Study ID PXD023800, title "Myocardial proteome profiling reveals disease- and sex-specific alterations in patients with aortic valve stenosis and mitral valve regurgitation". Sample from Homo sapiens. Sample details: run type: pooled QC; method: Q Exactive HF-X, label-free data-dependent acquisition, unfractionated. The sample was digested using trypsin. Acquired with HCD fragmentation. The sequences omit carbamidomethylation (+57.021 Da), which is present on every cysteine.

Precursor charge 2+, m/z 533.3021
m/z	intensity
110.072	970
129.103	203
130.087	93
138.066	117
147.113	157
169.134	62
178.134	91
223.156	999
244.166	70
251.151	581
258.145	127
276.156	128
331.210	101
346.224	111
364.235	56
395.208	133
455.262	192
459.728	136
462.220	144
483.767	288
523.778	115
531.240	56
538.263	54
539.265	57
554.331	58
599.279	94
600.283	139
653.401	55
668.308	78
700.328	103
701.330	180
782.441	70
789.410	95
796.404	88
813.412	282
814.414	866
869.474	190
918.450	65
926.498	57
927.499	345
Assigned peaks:
* 147.113 = y1
* 244.166 = y2
* 455.262 = y4
* 554.331 = y5
* 653.401 = y6
* 782.441 = y7
* 869.474 = y8
* 483.767 = y9²⁺
* 129.103 = y1-H2O
* 130.087 = y1-NH3
* 169.134 = a2
Rank 1: VPSEVVPNPK 0.99
Formula: C48H80N12O15; Theoretical neutral mass: 1064.5866 Da; Mass error: +2.8 ppm; Share of listed intensity explained: 18%; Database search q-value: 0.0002; Protein: Nascent polypeptide-associated complex subunit alpha, muscle-specific form (NACA, E9PAV3); Precursor neutral mass: 1064.590 Da; Order taken from the database: P7-N8